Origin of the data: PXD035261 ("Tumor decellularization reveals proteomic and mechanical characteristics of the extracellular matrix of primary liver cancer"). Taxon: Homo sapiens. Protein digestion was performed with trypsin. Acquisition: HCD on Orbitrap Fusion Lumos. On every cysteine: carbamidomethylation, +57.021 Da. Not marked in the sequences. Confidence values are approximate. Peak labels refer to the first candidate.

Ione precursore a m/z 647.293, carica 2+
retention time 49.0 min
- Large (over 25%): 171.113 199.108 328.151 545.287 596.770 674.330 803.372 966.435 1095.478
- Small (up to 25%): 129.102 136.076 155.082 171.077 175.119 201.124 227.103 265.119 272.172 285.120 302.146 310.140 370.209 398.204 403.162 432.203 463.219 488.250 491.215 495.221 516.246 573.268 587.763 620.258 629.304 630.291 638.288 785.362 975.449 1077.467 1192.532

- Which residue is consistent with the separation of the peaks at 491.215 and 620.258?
  With a residue mass of 129.043, glutamate (E) matches the gap of 129.043.

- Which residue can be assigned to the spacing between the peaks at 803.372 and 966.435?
  Here the gap is 163.063, a match for tyrosine (Y) with its residue mass of 163.063.

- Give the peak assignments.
  175.119: y1 +R
272.172: y2 +P
432.203: y3 +C
545.287: y4 +L
674.330: y5 +E
803.372: y6 +E
966.435: y7 +Y
1095.478: y8 +E
1192.532: y9 +P
596.770: y9^2
199.108: b2 +TP
328.151: b3 +E
491.215: b4 +Y
620.258: b5 +E
785.362: y6-18
1077.467: y8-18
587.763: y9-18^2
310.140: b3-18
171.113: a2
463.219: a4
638.288: parent-18^2
227.103: internal PE
403.162: internal ELC
136.076: imm Y

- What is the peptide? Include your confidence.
  TPEYEELCPR
Match confidence: confident

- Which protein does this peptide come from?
  Fibrillin-1 (FBN1, P35555), residues 1001 to 1010.